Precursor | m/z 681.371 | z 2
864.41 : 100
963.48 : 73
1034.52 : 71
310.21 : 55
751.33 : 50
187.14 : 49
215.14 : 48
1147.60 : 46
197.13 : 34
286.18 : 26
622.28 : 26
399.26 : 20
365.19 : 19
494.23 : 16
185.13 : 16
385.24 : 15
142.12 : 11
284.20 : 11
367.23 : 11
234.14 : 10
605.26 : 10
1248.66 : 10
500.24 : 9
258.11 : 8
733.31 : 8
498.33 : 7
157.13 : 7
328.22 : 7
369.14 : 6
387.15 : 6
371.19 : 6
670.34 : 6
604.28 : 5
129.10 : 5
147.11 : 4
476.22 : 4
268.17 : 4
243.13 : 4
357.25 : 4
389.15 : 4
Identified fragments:
147.11  y(1) +K
234.14  y(2) +S
365.19  y(3) +M
494.23  y(4) +E
622.28  y(5) +Q
751.33  y(6) +E
864.41  y(7) +L
963.48  y(8) +V
1034.52  y(9) +A
1147.60  y(10) +L
215.14  b(2) +IT
328.22  b(3) +L
399.26  b(4) +A
498.33  b(5) +V
129.10  y(1)-H2O
476.22  y(4)-H2O
604.28  y(5)-H2O
605.26  y(5)-NH3
197.13  b(2)-H2O
310.21  b(3)-H2O
187.14  a(2)
157.13  internal LA-CO
185.13  internal LA
243.13  internal LE
258.11  internal EQ
268.17  internal TLA-H2O
284.20  internal LAV
286.18  internal TLA
369.14  internal EQE-H2O
371.19  internal LEQ
385.24  internal TLAV
387.15  internal EQE
389.15  internal QEM
Shortlist:
  ITLAVLEQEMSK (99%)
Modifications: none
Molecular formula: C59H104N14O20S
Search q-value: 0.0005
Neutral mass: 1360.727 Da

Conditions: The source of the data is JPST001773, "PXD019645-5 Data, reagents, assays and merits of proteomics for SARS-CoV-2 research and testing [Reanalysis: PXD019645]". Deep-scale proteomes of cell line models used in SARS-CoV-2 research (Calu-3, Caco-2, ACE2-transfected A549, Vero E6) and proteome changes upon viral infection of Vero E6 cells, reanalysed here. enzyme=trypsin. The measurements were made on Orbitrap Fusion Lumos.